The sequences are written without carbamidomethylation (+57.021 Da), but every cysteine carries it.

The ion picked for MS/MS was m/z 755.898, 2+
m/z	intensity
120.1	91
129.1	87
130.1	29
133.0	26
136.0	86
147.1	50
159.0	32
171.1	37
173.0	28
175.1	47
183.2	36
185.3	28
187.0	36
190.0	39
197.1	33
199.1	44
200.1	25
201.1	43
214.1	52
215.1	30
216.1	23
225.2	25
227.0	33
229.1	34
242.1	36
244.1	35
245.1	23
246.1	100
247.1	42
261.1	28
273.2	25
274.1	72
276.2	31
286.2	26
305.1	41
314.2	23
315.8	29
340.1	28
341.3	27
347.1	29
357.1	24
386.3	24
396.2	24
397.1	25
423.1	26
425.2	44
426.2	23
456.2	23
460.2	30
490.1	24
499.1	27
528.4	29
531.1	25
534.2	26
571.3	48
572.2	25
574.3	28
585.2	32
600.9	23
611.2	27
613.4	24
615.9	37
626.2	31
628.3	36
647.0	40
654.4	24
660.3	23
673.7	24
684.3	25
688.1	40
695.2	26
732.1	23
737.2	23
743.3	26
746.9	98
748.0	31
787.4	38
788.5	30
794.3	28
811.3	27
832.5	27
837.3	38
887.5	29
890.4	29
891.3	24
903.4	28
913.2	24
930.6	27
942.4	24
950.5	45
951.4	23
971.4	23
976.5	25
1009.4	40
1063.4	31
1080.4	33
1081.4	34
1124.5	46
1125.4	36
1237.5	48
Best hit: QLDGFYVDLAITR (prob. 99%)
Calculated monoisotopic mass: 1509.7827 Da
Taxon: Drosophila melanogaster
Residues the ladder does not order: Q1-L2, G4-F5, D8-L9, A10-I11
Peaks accounted for: 120.1 -> imm(F), 136.0 -> imm(Y), 175.1 -> y1, 214.1 -> a2, 242.1 -> b2, 276.2 -> y2, 340.1 -> b3-NH3, 357.1 -> b3, 386.3 -> a4, 396.2 -> b4-H2O, 397.1 -> b4-NH3, 460.2 -> y4, 688.1 -> y6, 746.9 -> p-H2O++, 787.4 -> y7, 950.5 -> y8, 951.4 -> y8 isotope

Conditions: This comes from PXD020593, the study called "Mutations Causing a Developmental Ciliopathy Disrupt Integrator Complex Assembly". Species in the dataset: Drosophila melanogaster and Homo sapiens. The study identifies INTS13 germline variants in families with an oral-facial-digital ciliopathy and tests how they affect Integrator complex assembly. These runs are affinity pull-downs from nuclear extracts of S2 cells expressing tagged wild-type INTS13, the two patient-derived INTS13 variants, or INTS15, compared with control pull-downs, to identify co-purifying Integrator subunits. The digesting enzyme was trypsin. Recorded on Orbitrap Fusion. Expect fragment mass errors of up to 0.5 m/z.